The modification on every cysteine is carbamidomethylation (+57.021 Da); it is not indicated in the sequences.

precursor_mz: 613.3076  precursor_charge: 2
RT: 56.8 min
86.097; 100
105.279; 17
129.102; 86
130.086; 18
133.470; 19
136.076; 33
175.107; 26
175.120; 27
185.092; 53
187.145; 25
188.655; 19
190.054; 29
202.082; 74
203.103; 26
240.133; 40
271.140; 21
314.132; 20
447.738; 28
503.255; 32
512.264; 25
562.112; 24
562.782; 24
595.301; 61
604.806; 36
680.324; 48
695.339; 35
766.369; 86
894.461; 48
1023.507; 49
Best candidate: TTEKAEDIYR 0.99
Modified residues: none
Molecular formula: C52H84N14O20
Calculated mass: 1224.5986 Da
Precursor error: +1.6 ppm
Cleavages seen: 6 of 9
Species: Saccharomyces cerevisiae
Order taken from the database: E6-Y9
Ions assigned:
86.10 → immonium L/I
136.08 → immonium Y
175.11 → a2+
175.12 → y1+
185.09 → b2-H2O+
203.10 → b2+
314.13 → b3-H2O+
447.74 → y7++
503.26 → y8-H2O++
512.26 → y8++
562.78 → y9++
695.34 → y5+
766.37 → y6+
894.46 → y7+
1023.51 → y8+

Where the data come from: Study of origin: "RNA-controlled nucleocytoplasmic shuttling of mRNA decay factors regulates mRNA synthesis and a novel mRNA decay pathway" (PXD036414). Material from Saccharomyces cerevisiae was analysed. The sample: treatment: anti-FLAG pull-down (bait Xrn1-FLAG); extract: SDS-PAGE in-gel tryptic digest. For digestion, trypsin was used. The instrument in this experiment was Q Exactive; ions were fragmented by HCD.